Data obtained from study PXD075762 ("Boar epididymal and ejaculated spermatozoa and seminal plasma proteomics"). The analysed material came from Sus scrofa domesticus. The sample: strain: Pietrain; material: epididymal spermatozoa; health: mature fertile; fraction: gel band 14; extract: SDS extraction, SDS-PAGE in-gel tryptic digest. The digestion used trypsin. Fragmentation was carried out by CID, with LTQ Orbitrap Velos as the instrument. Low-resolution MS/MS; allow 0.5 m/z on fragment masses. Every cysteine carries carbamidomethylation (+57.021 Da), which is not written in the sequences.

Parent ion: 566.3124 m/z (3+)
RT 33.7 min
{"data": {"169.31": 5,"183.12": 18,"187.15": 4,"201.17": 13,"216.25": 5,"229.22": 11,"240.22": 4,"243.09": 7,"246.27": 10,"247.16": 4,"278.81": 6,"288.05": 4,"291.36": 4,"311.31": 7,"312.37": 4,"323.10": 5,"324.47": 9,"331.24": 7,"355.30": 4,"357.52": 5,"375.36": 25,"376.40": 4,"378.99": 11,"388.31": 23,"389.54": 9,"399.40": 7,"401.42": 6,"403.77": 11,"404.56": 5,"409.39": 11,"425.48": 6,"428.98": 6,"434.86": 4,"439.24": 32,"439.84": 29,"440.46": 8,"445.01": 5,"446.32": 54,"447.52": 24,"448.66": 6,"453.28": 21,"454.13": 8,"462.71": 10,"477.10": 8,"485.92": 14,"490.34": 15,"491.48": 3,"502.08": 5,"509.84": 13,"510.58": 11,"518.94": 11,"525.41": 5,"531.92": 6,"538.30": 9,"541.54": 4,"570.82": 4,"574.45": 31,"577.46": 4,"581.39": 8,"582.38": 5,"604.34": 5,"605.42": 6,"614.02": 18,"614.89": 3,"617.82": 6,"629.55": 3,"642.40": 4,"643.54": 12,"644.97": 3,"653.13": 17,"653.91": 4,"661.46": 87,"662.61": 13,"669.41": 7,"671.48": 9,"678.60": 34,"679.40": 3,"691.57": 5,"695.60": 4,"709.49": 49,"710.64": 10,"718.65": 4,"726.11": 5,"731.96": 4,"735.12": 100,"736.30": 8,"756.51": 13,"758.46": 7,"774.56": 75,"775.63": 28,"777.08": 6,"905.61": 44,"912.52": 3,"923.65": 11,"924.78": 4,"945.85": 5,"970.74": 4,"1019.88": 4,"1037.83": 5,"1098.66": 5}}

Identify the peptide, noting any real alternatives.
EVLEKQPVLSQAEAR [confident]

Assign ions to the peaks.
{"735.12": "y13 2+", "661.46": "y6", "774.56": "y7", "446.32": "y4", "709.49": "b6-H2O", "905.61": "b8-H2O", "678.60": "y12 2+", "574.45": "y5", "775.63": "y7 isotope", "375.36": "y3", "614.02": "y11 2+", "653.13": "b12-H2O 2+", "485.92": "y9 2+", "201.17": "a2", "662.61": "y6 isotope", "756.51": "y7-H2O", "923.65": "b8", "229.22": "b2", "518.94": "b9 2+", "378.99": "y7-H2O 2+", "710.64": "b6-H2O isotope", "462.71": "b8 2+", "246.27": "y2", "477.10": "y9-H2O 2+", "1098.66": "y10", "924.78": "b8 isotope", "376.40": "y3 isotope", "970.74": "y9"}

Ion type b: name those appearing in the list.
b2, b8 and b9.

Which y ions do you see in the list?
y2, y3, y4, y5, y6, y7, y9, y10, y11, y12 and y13.

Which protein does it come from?
Proteasome subunit beta (A0A480NC04), residues 197 to 211 (not unique: other genes encoding it, 2).